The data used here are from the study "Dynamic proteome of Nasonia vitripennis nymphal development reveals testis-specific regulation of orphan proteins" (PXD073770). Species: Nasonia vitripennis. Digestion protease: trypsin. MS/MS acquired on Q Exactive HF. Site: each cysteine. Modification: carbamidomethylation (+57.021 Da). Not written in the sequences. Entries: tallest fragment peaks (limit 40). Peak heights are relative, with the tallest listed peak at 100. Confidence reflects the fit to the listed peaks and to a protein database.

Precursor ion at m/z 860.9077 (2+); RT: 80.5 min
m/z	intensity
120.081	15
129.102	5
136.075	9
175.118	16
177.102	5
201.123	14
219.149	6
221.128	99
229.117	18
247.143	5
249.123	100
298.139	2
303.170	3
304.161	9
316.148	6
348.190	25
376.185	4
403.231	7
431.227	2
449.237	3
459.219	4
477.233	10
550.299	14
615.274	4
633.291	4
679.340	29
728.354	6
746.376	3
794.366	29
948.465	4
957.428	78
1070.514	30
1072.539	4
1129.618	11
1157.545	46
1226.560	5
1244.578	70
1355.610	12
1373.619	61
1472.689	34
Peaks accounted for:
175.118  y1
304.161  y2
403.231  y3
550.299  y4
679.340  y5
794.366  y6
957.428  y7
1070.514  y8
1157.545  y9
1244.578  y10
1373.619  y11
1472.689  y12
249.123  b2
348.190  b3
477.233  b4
1226.560  y10-18
1355.610  y11-18
459.219  b4-18
633.291  b6-18
746.376  b7-18
221.128  a2
449.237  a4
201.123  int(SI)
219.149  int(FV-28)
229.117  int(VE)
247.143  int(FV)
298.139  int(VES-18)
316.148  int(VES)
376.185  int(FVE)
120.081  F immonium
136.075  Y immonium
Leading candidate: TFVESSIYDEFVER
Probability correct: 99%
Modified residues: none; Elemental formula: C78H113N17O27; Calculated monoisotopic mass: 1719.7992 Da; Error: +1.0 ppm; Bond coverage: 12 of 13; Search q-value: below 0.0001; From protein: Aldehyde dehydrogenase domain-containing protein (A0A7M7Q608); Residues: 319-332; Measured neutral mass: 1719.801 Da; Residues whose order the peaks leave open: T1-F2